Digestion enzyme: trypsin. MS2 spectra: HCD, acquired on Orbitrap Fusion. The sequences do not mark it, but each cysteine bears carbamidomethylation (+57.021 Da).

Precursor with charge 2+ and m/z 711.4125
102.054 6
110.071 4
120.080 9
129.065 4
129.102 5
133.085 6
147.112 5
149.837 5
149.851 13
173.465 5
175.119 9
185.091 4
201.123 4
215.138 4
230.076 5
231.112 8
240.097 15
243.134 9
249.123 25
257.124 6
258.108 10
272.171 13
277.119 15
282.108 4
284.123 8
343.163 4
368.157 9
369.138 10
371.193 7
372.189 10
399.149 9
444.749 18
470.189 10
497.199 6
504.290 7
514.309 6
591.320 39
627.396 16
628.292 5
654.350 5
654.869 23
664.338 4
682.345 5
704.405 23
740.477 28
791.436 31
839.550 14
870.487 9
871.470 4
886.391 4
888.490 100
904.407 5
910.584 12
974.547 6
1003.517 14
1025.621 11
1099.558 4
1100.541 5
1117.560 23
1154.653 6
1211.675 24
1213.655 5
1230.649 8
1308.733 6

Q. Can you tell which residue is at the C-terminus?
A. Arginine, i.e. R.

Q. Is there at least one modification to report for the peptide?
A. Yes, namely a diglycine remnant of ubiquitin on K10.

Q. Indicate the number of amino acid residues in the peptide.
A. The peptide has 12 residues.

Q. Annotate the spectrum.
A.
mz,ion
102.05,immonium E
175.12,y1
272.17,y2
284.12,internal PGE
399.15,internal PGED
470.19,internal PGEDA
514.31,y3
627.40,y4
654.35,a7
654.87,y11++
664.34,b7-H2O
682.35,b7
740.48,y5
839.55,y6
910.58,y7
1025.62,y8
1154.65,y9
1211.68,y10
1308.73,y11

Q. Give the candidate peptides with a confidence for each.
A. IPGEDAVLLK[GG]PR (very strong)

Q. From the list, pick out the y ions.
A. y1, y2, y3, y4, y5, y6, y7, y8, y9, y10 and y11.

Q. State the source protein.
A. ATP-binding cassette sub-family C member 3 (Abcc3, B2RX12), residues 279 to 290.

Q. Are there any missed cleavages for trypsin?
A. Missed cleavages: none.

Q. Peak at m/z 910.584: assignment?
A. The peak at m/z 910.584 belongs to y7, i.e. the last 7 residues (AVLLKPR), charge 1+.